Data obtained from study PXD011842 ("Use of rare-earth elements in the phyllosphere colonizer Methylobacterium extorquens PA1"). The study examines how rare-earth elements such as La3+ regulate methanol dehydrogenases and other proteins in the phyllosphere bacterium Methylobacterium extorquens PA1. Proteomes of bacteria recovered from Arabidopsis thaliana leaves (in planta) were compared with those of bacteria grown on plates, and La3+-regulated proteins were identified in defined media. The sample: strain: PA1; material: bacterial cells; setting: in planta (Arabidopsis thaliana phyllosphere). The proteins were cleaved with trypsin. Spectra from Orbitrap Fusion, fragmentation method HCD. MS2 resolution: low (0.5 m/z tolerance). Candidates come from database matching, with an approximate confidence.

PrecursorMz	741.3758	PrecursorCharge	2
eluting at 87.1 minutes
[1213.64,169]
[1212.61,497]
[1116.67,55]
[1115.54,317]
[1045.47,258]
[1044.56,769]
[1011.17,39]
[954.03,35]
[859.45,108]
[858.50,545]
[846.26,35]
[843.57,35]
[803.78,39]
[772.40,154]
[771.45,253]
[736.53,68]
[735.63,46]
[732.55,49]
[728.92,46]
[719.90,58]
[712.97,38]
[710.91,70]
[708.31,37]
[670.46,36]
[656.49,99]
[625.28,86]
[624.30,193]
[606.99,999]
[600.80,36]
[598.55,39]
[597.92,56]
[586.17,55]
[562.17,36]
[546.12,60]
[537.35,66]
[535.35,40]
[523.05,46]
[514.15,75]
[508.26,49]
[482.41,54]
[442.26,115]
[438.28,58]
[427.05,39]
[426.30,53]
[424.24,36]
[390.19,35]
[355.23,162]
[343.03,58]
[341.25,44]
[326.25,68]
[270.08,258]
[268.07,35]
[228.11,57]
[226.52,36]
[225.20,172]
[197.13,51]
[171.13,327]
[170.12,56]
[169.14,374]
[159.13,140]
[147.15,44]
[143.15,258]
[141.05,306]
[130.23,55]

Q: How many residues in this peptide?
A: Residue count: 14.

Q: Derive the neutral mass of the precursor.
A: (m/z − 1.00728) × 2 = 1480.737 Da.

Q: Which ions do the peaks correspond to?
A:
mz,ion
147.15,y1 +K
390.19,y4 +GGE
537.35,y5 +F
771.45,y7 +FS
1044.56,y9 +WS
1115.54,y10 +A
1212.61,y11 +P
606.99,y11^2+
656.49,y12^2+ +V
712.97,y13^2+ +L
171.13,b2 +GL
270.08,b3 +V
438.28,b5 +PA
130.23,y1-17
143.15,a2
624.30,y6 or b6
858.50,y8 or b8
732.55,precursor-18^2+
159.13,imm(W)
772.40,y7 13C
1045.47,y9 13C
1116.67,y10 13C
1213.64,y11 13C

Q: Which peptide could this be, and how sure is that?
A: GLVPAWSFSFGGEK
Estimated confidence: almost certain

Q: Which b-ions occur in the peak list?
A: b2, b3 and b5.

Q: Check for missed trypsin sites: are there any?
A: No missed sites.

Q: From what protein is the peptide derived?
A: PQQ-dependent methanol/ethanol family dehydrogenase (KEC54_28640, A0AAX3WR23), residues 69 to 82 (not unique: other genes encoding it, 2).

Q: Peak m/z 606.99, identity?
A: The ion y11^2+ gives the peak at m/z 606.99; it corresponds to the last 11 residues (PAWSFSFGGEK), charge 2+.